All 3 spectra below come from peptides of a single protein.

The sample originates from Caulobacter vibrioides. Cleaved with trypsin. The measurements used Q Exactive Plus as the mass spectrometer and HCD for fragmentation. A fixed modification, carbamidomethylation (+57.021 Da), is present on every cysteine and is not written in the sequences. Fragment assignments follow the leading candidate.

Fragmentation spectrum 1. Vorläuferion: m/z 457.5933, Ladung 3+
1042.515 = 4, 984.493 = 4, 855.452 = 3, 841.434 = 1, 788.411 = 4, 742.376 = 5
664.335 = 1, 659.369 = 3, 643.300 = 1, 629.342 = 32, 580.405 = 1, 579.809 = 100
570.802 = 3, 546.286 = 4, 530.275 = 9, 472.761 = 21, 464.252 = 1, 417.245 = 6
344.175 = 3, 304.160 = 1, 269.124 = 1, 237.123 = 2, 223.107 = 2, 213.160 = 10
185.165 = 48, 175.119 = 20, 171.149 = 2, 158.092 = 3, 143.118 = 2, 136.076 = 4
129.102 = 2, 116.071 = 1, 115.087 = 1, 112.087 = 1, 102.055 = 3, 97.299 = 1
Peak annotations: imm. E = 102.055 | imm. R-NH3 = 112.087 | y1-NH3 = 158.092 | y1 = 175.119 | a2 = 185.165 | b2 = 213.160 | y2 = 304.160 | y3 = 417.245 | y7-NH3++ = 464.252 | y7++ = 472.761 | y8++ = 530.275 | y4 = 546.286 | y9-H2O++ = 570.802 | y9++ = 579.809 | y10++ = 629.342 | y5 = 659.369 | y6 = 788.411 | y8-NH3 = 1042.515
Matches: {"LVVDRELEIER": "99%"}

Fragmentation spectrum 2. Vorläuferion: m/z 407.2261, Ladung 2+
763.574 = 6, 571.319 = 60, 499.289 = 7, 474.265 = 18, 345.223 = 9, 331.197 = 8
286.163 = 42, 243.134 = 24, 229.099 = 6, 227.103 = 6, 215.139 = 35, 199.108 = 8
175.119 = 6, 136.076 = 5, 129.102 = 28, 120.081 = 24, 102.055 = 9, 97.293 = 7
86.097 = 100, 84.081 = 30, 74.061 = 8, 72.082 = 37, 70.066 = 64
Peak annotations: imm. P = 70.066 | imm. L/I = 86.097 | imm. E = 102.055 | y1 = 175.119 | internal-EP-CO = 199.108 | a2 = 215.139 | internal-EP = 227.103 | b2 = 243.134 | y5++ = 286.163 | y3 = 345.223 | y4 = 474.265 | y5 = 571.319
Matches: {"LEPELGR": "98%"}

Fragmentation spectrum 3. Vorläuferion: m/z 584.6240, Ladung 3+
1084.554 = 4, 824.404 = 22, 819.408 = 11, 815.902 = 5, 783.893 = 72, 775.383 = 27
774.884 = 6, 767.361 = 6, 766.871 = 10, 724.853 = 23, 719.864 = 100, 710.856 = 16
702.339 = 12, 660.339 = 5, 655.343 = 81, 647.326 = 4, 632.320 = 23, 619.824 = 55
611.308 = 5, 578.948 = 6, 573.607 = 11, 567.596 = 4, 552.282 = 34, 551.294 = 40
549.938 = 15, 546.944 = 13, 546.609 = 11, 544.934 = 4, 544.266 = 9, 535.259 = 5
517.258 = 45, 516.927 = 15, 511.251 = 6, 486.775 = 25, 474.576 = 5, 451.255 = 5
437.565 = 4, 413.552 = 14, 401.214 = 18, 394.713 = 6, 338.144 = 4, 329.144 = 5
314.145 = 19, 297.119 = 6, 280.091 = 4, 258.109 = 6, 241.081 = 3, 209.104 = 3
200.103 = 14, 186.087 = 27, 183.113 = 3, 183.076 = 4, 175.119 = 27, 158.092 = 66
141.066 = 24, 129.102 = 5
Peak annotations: a2 = 158.092 | y1 = 175.119 | b2 = 186.087 | internal-AQ = 200.103 | internal-AH = 209.104 | internal-QE = 258.109 | b3-NH3 = 297.119 | b3 = 314.145 | internal-AQE = 329.144 | internal-EAH = 338.144 | y7++ = 394.713 | y8++ = 451.255 | y9++ = 486.775 | y5-H2O = 517.258 | y5 = 535.259 | y15+++ = 546.609 | y15+++ isotope = 546.944 | y10++ = 551.294 | precursor-NH3+++ = 578.948 | y11-NH3++ = 611.308 | y11++ = 619.824 | y6 = 632.320 | y12++ = 655.343 | y13-H2O++ = 710.856 | y13++ = 719.864 | y14-H2O++ = 774.884 | y14-NH3++ = 775.383 | y14++ = 783.893 | y15++ = 819.408 | y10-NH3 = 1084.554
Matches: {"NAQEAHEAIRPTAMGR": "99%"}

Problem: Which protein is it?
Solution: DNA topoisomerase 1 (topA, A0A0H3CA12).

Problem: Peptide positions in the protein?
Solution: LVVDRELEIER (176-186), NAQEAHEAIRPTAMGR (344-359), LEPELGR (366-372).

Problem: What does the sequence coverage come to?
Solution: 34 of 899 residues (4%).